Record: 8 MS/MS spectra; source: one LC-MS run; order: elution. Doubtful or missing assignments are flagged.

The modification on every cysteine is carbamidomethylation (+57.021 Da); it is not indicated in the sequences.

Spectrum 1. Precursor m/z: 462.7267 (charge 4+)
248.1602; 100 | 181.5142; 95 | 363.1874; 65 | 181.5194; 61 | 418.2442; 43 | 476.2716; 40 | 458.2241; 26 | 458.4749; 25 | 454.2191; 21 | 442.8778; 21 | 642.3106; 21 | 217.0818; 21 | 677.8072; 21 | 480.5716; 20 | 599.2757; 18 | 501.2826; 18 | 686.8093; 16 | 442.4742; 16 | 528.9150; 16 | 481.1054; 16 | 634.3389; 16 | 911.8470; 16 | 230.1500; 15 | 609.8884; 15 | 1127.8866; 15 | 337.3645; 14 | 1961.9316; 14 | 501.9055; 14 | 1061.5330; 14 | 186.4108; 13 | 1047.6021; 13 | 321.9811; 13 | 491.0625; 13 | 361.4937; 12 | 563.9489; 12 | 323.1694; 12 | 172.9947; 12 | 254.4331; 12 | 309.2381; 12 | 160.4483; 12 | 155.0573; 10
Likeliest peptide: KAFAM(+15.99)FDKDGSGTIDTK 90%
Modified residues: oxidation on M5
Error: +0.3 ppm
Share of listed intensity explained: 45%
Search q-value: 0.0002
Species: Chlamydomonas reinhardtii
Matched peaks:
248.1602; 100 y(2) | 181.5142; 95 ? | 363.1874; 65 y(3) | 181.5194; 61 ? | 418.2442; 43 b(4) | 476.2716; 40 y(4) | 458.2241; 26 precursor-H2O++++ | 458.4749; 25 precursor-NH3++++ | 454.2191; 21 ? | 442.8778; 21 ? | 642.3106; 21 y(12)++ | 217.0818; 21 int(DT) | 677.8072; 21 b(13)-H2O++ | 480.5716; 20 ? | 599.2757; 18 ? | 501.2826; 18 b(5)-CH4SO | 686.8093; 16 b(13)++ | 442.4742; 16 ? | 528.9150; 16 ? | 481.1054; 16 ? | 634.3389; 16 y(6) | 911.8470; 16 ? | 230.1500; 15 y(2)-H2O | 609.8884; 15 ? | 1127.8866; 15 ? | 337.3645; 14 ? | 1961.9316; 14 ? | 501.9055; 14 ? | 1061.5330; 14 ? | 186.4108; 13 ? | 1047.6021; 13 ? | 321.9811; 13 ? | 491.0625; 13 ? | 361.4937; 12 ? | 563.9489; 12 ? | 323.1694; 12 ? | 172.9947; 12 ? | 254.4331; 12 ? | 309.2381; 12 ? | 160.4483; 12 ? | 155.0573; 10 ?

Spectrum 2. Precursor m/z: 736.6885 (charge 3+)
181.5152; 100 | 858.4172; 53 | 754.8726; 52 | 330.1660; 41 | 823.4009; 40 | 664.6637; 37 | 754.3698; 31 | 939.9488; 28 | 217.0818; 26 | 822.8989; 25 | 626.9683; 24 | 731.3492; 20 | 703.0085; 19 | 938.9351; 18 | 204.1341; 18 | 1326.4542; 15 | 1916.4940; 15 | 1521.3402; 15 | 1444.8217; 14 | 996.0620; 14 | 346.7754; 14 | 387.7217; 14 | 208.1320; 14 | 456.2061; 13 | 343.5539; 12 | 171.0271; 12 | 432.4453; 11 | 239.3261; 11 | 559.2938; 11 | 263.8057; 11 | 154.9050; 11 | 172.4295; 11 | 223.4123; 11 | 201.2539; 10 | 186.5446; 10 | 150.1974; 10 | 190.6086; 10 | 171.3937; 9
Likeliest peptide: TDLYAHMQYRPLSNGEQGK 90%
Modified residues: none
Error: +0.3 ppm
Share of listed intensity explained: 51%
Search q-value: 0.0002
Species: Chlamydomonas reinhardtii
Matched peaks:
181.5152; 100 ? | 858.4172; 53 y(15)++ | 754.8726; 52 y(13)++ 13C | 330.1660; 41 b(3) | 823.4009; 40 y(14)++ 13C | 664.6637; 37 y(17)+++ | 754.3698; 31 y(13)++ | 939.9488; 28 y(16)++ | 217.0818; 26 b(2) | 822.8989; 25 y(14)++ | 626.9683; 24 y(16)+++ | 731.3492; 20 ? | 703.0085; 19 y(18)+++ | 938.9351; 18 b(16)++ | 204.1341; 18 y(2) | 1326.4542; 15 ? | 1916.4940; 15 ? | 1521.3402; 15 ? | 1444.8217; 14 ? | 996.0620; 14 ? | 346.7754; 14 ? | 387.7217; 14 ? | 208.1320; 14 ? | 456.2061; 13 ? | 343.5539; 12 ? | 171.0271; 12 ? | 432.4453; 11 ? | 239.3261; 11 ? | 559.2938; 11 ? | 263.8057; 11 ? | 154.9050; 11 ? | 172.4295; 11 ? | 223.4123; 11 ? | 201.2539; 10 ? | 186.5446; 10 ? | 150.1974; 10 ? | 190.6086; 10 ? | 171.3937; 9 ?

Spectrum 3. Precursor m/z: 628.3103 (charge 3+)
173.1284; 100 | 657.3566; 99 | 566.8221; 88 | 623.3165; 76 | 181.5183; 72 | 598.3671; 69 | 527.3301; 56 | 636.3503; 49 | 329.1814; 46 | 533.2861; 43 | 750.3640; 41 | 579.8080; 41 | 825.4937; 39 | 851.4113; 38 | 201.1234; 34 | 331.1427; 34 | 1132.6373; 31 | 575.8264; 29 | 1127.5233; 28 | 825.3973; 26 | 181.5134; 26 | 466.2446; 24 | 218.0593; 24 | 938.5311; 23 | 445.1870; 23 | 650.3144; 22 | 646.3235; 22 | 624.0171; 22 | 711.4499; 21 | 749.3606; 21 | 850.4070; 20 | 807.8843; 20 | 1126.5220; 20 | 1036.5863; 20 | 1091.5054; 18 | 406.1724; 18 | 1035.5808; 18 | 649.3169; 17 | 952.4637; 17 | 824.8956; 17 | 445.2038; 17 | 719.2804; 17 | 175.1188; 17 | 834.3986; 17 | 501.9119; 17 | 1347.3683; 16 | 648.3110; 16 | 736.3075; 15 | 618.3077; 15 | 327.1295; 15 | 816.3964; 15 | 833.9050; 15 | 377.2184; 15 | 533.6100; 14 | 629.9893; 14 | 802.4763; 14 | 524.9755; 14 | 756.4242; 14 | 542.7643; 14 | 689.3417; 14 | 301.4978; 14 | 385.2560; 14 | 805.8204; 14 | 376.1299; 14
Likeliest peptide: SLSTANAISSTTTDGGLMR 90%
Modified residues: none
Error: -0.6 ppm
Share of listed intensity explained: 15%
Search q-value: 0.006
Species: Chlamydomonas reinhardtii
Matched peaks:
173.1284; 100 a(2) | 657.3566; 99 ? | 566.8221; 88 ? | 623.3165; 76 ? | 181.5183; 72 ? | 598.3671; 69 ? | 527.3301; 56 ? | 636.3503; 49 ? | 329.1814; 46 ? | 533.2861; 43 y(5) | 750.3640; 41 ? | 579.8080; 41 ? | 825.4937; 39 ? | 851.4113; 38 ? | 201.1234; 34 b(2) | 331.1427; 34 ? | 1132.6373; 31 ? | 575.8264; 29 ? | 1127.5233; 28 ? | 825.3973; 26 ? | 181.5134; 26 ? | 466.2446; 24 ? | 218.0593; 24 ? | 938.5311; 23 ? | 445.1870; 23 ? | 650.3144; 22 ? | 646.3235; 22 y(13)-H2O++ | 624.0171; 22 ? | 711.4499; 21 ? | 749.3606; 21 y(7) | 850.4070; 20 y(8) | 807.8843; 20 ? | 1126.5220; 20 ? | 1036.5863; 20 ? | 1091.5054; 18 ? | 406.1724; 18 ? | 1035.5808; 18 ? | 649.3169; 17 ? | 952.4637; 17 ? | 824.8956; 17 ? | 445.2038; 17 ? | 719.2804; 17 ? | 175.1188; 17 y(1) | 834.3986; 17 ? | 501.9119; 17 ? | 1347.3683; 16 ? | 648.3110; 16 y(6) | 736.3075; 15 ? | 618.3077; 15 ? | 327.1295; 15 ? | 816.3964; 15 ? | 833.9050; 15 ? | 377.2184; 15 ? | 533.6100; 14 ? | 629.9893; 14 ? | 802.4763; 14 ? | 524.9755; 14 ? | 756.4242; 14 ? | 542.7643; 14 ? | 689.3417; 14 ? | 301.4978; 14 ? | 385.2560; 14 ? | 805.8204; 14 ? | 376.1299; 14 ?

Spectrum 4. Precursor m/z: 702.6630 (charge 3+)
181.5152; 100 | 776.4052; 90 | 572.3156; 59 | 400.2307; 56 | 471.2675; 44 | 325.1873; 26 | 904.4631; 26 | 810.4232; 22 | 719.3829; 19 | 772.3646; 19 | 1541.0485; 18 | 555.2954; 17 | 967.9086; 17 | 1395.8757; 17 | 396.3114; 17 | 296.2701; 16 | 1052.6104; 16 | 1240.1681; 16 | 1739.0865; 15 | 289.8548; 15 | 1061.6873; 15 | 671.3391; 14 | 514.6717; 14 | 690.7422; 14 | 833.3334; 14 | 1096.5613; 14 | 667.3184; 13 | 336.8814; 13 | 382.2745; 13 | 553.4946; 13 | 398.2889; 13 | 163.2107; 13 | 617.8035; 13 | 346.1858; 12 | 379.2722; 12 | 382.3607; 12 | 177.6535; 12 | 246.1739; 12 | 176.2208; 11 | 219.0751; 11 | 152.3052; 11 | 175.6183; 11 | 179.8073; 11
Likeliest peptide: NPIMVSGGPM(+15.99)DSQGFTAPAGR 55% / NPIM(+15.99)VSGGPMDSQGFTAPAGR 30%
Positional isomers that this scan does not fully resolve.
Species: Chlamydomonas reinhardtii
Matched peaks for the first candidate:
181.5152; 100 ? | 776.4052; 90 y(8) | 572.3156; 59 y(6) | 400.2307; 56 y(4) | 471.2675; 44 y(5) | 325.1873; 26 b(3) | 904.4631; 26 y(9) | 810.4232; 22 ? | 719.3829; 19 y(7) | 772.3646; 19 ? | 1541.0485; 18 ? | 555.2954; 17 b(5) | 967.9086; 17 ? | 1395.8757; 17 ? | 396.3114; 17 ? | 296.2701; 16 ? | 1052.6104; 16 ? | 1240.1681; 16 ? | 1739.0865; 15 ? | 289.8548; 15 ? | 1061.6873; 15 ? | 671.3391; 14 ? | 514.6717; 14 ? | 690.7422; 14 ? | 833.3334; 14 ? | 1096.5613; 14 ? | 667.3184; 13 ? | 336.8814; 13 ? | 382.2745; 13 ? | 553.4946; 13 ? | 398.2889; 13 ? | 163.2107; 13 ? | 617.8035; 13 ? | 346.1858; 12 ? | 379.2722; 12 ? | 382.3607; 12 ? | 177.6535; 12 ? | 246.1739; 12 ? | 176.2208; 11 ? | 219.0751; 11 ? | 152.3052; 11 ? | 175.6183; 11 ? | 179.8073; 11 ?

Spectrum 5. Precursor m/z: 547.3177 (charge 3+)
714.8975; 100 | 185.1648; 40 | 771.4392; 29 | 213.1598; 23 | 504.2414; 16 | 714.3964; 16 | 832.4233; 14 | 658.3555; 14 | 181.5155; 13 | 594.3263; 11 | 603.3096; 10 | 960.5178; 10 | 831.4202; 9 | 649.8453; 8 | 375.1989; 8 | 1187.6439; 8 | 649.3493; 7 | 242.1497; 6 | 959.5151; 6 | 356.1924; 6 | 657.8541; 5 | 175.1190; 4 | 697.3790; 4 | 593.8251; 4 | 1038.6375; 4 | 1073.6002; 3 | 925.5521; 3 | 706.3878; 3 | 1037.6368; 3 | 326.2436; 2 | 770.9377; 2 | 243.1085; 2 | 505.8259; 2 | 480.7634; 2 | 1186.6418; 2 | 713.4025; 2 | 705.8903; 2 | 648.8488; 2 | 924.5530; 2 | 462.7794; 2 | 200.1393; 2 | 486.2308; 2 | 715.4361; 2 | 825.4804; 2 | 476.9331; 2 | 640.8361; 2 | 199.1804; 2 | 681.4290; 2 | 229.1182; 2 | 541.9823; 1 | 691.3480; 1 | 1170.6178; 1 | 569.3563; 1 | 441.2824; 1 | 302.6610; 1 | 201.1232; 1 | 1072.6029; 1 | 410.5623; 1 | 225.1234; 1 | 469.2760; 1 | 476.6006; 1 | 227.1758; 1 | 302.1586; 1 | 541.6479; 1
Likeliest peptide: VLLQNLKDLVEAER 99%
Modified residues: none
Error: +0.5 ppm
Share of listed intensity explained: 39%
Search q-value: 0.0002
Matched peaks:
714.8975; 100 ? | 185.1648; 40 a(2) | 771.4392; 29 ? | 213.1598; 23 b(2) | 504.2414; 16 y(4) | 714.3964; 16 y(12)++ | 832.4233; 14 ? | 658.3555; 14 ? | 181.5155; 13 ? | 594.3263; 11 ? | 603.3096; 10 y(5) | 960.5178; 10 ? | 831.4202; 9 y(7) | 649.8453; 8 ? | 375.1989; 8 y(3) | 1187.6439; 8 ? | 649.3493; 7 ? | 242.1497; 6 ? | 959.5151; 6 y(8) | 356.1924; 6 int(LQN) | 657.8541; 5 y(11)++ | 175.1190; 4 y(1) | 697.3790; 4 ? | 593.8251; 4 y(10)++ | 1038.6375; 4 ? | 1073.6002; 3 ? | 925.5521; 3 ? | 706.3878; 3 ? | 1037.6368; 3 b(9) | 326.2436; 2 b(3) | 770.9377; 2 y(13)++ | 243.1085; 2 ? | 505.8259; 2 ? | 480.7634; 2 ? | 1186.6418; 2 y(10) | 713.4025; 2 ? | 705.8903; 2 ? | 648.8488; 2 y(11)-H2O++ | 924.5530; 2 b(8) | 462.7794; 2 b(8)++ | 200.1393; 2 ? | 486.2308; 2 y(4)-H2O | 715.4361; 2 ? | 825.4804; 2 ? | 476.9331; 2 y(12)+++ 13C | 640.8361; 2 ? | 199.1804; 2 ? | 681.4290; 2 b(6) | 229.1182; 2 ? | 541.9823; 1 ? | 691.3480; 1 ? | 1170.6178; 1 ? | 569.3563; 1 ? | 441.2824; 1 ? | 302.6610; 1 ? | 201.1232; 1 ? | 1072.6029; 1 y(9) | 410.5623; 1 ? | 225.1234; 1 ? | 469.2760; 1 int(LLQN) | 476.6006; 1 y(12)+++ | 227.1758; 1 ? | 302.1586; 1 y(5)++ | 541.6479; 1 ?

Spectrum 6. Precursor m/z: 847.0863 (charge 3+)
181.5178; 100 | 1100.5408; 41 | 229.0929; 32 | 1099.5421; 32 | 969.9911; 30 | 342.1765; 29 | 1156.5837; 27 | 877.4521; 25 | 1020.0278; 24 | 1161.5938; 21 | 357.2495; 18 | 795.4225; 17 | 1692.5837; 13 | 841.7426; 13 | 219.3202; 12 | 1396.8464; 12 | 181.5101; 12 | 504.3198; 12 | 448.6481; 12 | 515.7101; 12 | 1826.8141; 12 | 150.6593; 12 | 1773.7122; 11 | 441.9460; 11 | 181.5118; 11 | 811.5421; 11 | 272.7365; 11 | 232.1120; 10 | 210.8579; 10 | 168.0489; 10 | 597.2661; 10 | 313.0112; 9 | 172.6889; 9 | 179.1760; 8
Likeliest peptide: NNLCVWYSVNKPDNVTMFPIK 90%
Modified residues: only the fixed ones
Error: -1.1 ppm
Share of listed intensity explained: 30%
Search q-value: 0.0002
Species: Chlamydomonas reinhardtii
Matched peaks:
181.5178; 100 ? | 1100.5408; 41 ? | 229.0929; 32 b(2) | 1099.5421; 32 y(18)++ | 969.9911; 30 y(16)++ | 342.1765; 29 b(3) | 1156.5837; 27 ? | 877.4521; 25 ? | 1020.0278; 24 ? | 1161.5938; 21 y(10) | 357.2495; 18 y(3) | 795.4225; 17 y(14)++ | 1692.5837; 13 ? | 841.7426; 13 ? | 219.3202; 12 ? | 1396.8464; 12 ? | 181.5101; 12 ? | 504.3198; 12 y(4) | 448.6481; 12 ? | 515.7101; 12 ? | 1826.8141; 12 ? | 150.6593; 12 ? | 1773.7122; 11 ? | 441.9460; 11 ? | 181.5118; 11 ? | 811.5421; 11 ? | 272.7365; 11 ? | 232.1120; 10 ? | 210.8579; 10 ? | 168.0489; 10 ? | 597.2661; 10 ? | 313.0112; 9 ? | 172.6889; 9 ? | 179.1760; 8 ?

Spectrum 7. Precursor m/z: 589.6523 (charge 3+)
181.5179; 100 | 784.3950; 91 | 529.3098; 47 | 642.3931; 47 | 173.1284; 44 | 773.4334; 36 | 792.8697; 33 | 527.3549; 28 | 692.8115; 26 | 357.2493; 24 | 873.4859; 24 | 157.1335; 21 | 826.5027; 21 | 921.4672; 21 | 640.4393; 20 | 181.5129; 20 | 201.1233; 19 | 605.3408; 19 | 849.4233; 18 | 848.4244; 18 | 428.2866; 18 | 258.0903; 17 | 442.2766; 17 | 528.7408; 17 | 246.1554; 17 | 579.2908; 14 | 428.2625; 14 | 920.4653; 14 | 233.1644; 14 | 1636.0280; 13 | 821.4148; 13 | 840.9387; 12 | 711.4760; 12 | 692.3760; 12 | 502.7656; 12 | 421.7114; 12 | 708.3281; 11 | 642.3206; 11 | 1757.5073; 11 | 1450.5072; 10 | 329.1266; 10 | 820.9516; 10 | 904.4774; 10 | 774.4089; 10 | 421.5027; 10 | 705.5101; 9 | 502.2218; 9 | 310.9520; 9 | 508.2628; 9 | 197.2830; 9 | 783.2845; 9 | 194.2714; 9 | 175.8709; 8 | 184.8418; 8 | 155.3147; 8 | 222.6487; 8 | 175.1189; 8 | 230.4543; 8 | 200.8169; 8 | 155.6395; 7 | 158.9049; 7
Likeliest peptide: AGDTLHQFADALVAPLK 90%
Modified residues: none
Error: -0.7 ppm
Share of listed intensity explained: 12%
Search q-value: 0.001
Species: Chlamydomonas reinhardtii
Matched peaks:
181.5179; 100 ? | 784.3950; 91 ? | 529.3098; 47 ? | 642.3931; 47 ? | 173.1284; 44 ? | 773.4334; 36 ? | 792.8697; 33 ? | 527.3549; 28 y(5) | 692.8115; 26 ? | 357.2493; 24 y(3) | 873.4859; 24 ? | 157.1335; 21 ? | 826.5027; 21 y(8) | 921.4672; 21 ? | 640.4393; 20 y(6) | 181.5129; 20 ? | 201.1233; 19 ? | 605.3408; 19 ? | 849.4233; 18 ? | 848.4244; 18 ? | 428.2866; 18 y(4) | 258.0903; 17 ? | 442.2766; 17 ? | 528.7408; 17 b(10)++ | 246.1554; 17 ? | 579.2908; 14 ? | 428.2625; 14 ? | 920.4653; 14 ? | 233.1644; 14 ? | 1636.0280; 13 ? | 821.4148; 13 ? | 840.9387; 12 ? | 711.4760; 12 y(7) | 692.3760; 12 ? | 502.7656; 12 ? | 421.7114; 12 ? | 708.3281; 11 ? | 642.3206; 11 ? | 1757.5073; 11 ? | 1450.5072; 10 ? | 329.1266; 10 ? | 820.9516; 10 ? | 904.4774; 10 ? | 774.4089; 10 ? | 421.5027; 10 ? | 705.5101; 9 ? | 502.2218; 9 ? | 310.9520; 9 ? | 508.2628; 9 ? | 197.2830; 9 ? | 783.2845; 9 ? | 194.2714; 9 ? | 175.8709; 8 ? | 184.8418; 8 ? | 155.3147; 8 ? | 222.6487; 8 ? | 175.1189; 8 ? | 230.4543; 8 ? | 200.8169; 8 ? | 155.6395; 7 ? | 158.9049; 7 ?

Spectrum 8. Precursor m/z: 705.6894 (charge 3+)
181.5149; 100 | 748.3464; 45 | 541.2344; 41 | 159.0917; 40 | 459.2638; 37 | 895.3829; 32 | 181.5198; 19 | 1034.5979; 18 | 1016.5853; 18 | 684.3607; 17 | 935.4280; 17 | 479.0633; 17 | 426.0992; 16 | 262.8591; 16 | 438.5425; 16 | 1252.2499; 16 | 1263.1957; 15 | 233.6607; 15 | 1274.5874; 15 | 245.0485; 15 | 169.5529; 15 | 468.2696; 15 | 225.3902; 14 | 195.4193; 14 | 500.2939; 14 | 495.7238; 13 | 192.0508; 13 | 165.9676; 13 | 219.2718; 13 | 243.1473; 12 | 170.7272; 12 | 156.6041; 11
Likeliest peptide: QTAAHLLLSVWM(+15.99)EEDSLR 60% / none of these 40%
Matched peaks:
181.5149; 100 ? | 748.3464; 45 y(6) | 541.2344; 41 y(8)++ | 159.0917; 40 immonium W | 459.2638; 37 b(9)-H2O++ | 895.3829; 32 y(7) | 181.5198; 19 ? | 1034.5979; 18 b(10) | 1016.5853; 18 b(10)-H2O | 684.3607; 17 b(12)++ | 935.4280; 17 ? | 479.0633; 17 ? | 426.0992; 16 ? | 262.8591; 16 ? | 438.5425; 16 ? | 1252.2499; 16 ? | 1263.1957; 15 ? | 233.6607; 15 ? | 1274.5874; 15 ? | 245.0485; 15 ? | 169.5529; 15 ? | 468.2696; 15 b(9)++ | 225.3902; 14 ? | 195.4193; 14 ? | 500.2939; 14 ? | 495.7238; 13 ? | 192.0508; 13 ? | 165.9676; 13 ? | 219.2718; 13 ? | 243.1473; 12 ? | 170.7272; 12 ? | 156.6041; 11 ?

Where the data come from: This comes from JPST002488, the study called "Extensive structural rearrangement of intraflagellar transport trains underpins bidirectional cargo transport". Sample from Chlamydomonas reinhardtii. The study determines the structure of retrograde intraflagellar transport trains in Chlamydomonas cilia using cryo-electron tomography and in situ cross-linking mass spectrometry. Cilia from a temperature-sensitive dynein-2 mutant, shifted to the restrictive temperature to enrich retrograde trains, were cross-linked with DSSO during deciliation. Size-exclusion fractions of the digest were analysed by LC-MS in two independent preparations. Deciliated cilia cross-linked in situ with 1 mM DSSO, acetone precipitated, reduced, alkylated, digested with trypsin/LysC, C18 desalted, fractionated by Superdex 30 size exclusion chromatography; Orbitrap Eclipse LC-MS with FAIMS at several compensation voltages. Sample conditions: strain: CC-4422 (dhc1b-3, mt+); genotype: dhc1b-3 temperature-sensitive dynein-2 heavy chain mutant; material: cilia; treatment: 34 °C for 10 hours, in situ DSSO cross-linking; medium: Tris-acetate-phosphate (TAP); extract: DSSO cross-linked peptides, size exclusion chromatography fraction; fraction: SEC C4. Proteolytic enzyme: trypsin. Mass spectrometer used: Orbitrap Eclipse.